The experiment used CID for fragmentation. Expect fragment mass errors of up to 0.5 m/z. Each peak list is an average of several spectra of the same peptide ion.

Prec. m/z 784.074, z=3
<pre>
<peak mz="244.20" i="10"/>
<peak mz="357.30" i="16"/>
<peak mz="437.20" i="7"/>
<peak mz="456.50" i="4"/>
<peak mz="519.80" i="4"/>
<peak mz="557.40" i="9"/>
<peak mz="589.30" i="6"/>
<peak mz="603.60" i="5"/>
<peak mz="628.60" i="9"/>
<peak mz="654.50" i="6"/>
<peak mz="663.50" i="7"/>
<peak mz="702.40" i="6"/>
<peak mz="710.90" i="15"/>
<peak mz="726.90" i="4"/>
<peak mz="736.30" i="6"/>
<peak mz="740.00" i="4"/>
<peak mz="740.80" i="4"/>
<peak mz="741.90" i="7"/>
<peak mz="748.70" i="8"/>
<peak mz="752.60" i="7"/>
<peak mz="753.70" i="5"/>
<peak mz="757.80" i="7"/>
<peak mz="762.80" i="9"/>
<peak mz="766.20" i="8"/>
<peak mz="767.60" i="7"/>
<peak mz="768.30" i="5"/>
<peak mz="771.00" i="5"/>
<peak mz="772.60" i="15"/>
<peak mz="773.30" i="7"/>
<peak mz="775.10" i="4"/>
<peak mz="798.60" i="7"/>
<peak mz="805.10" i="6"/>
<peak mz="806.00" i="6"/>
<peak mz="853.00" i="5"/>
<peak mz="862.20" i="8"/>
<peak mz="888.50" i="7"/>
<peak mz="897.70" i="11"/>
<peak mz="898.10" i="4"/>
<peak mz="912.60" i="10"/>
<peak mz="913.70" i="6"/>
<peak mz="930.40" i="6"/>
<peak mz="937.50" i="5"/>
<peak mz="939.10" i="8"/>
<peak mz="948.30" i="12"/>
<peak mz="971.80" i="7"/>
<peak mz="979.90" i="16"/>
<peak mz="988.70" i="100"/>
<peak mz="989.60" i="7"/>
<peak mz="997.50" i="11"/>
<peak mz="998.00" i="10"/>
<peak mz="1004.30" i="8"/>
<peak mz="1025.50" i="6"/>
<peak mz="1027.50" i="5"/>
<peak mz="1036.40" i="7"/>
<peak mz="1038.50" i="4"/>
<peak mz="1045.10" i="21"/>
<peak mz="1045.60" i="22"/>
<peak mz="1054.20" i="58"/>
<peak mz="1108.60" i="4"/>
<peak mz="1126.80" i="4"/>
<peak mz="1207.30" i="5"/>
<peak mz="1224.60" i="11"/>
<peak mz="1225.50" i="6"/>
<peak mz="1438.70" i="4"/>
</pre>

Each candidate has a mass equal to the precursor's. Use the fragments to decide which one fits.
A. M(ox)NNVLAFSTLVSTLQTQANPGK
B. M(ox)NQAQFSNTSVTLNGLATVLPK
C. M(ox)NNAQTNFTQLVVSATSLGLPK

B, M(ox)NQAQFSNTSVTLNGLATVLPK. Matching b and y ions: 3 for A, 17 for B and 7 for C.

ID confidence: confident, 99%
Annotated peaks: 244.20 y2, 357.30 y3, 456.50 y4, 557.40 y5, 628.60 y6, 798.60 y8, 912.60 y9, 1126.80 y11, 589.30 b5, 736.30 b6, 937.50 b8, 1038.50 b9, 1224.60 b11, 663.50 b12++, 1438.70 b13, 862.20 b16++, 897.70 b17++, 948.30 b18++, 997.50 b19++, 1054.20 b20++, 710.90 b13-H2O++, 853.00 b16-H2O++, 888.50 b17-H2O++, 939.10 b18-H2O++, 988.70 b19-H2O++, 1045.10 y20++ or b20-H2O++, 913.70 y9 iso1, 1225.50 b11 iso1